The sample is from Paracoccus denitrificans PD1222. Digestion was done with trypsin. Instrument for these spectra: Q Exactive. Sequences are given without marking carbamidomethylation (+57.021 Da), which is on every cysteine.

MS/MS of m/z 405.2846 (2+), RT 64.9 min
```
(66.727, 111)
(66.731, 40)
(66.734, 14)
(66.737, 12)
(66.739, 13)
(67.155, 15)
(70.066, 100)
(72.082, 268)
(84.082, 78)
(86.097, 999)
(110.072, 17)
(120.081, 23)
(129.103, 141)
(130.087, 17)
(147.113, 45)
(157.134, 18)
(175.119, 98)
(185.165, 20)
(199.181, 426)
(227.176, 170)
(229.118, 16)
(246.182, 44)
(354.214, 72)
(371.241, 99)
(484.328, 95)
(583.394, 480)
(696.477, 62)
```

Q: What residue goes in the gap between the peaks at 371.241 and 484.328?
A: The residue matching the gap of 113.087 is leucine or isoleucine (L/I), residue mass 113.084.

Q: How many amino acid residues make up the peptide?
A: Length: 7 residues.

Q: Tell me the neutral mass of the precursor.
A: The value is 808.555 Da, the product of (m/z − 1.00728) and 2.

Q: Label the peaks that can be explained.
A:
* 175.119 = y1
* 371.241 = y3
* 484.328 = y4
* 583.394 = y5
* 696.477 = y6
* 227.176 = b2
* 354.214 = y3-NH3
* 199.181 = a2
* 70.066 = immonium P
* 72.082 = immonium V
* 86.097 = immonium L/I

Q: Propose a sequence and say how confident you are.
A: IIVLPVR
Certainty: confident, 99%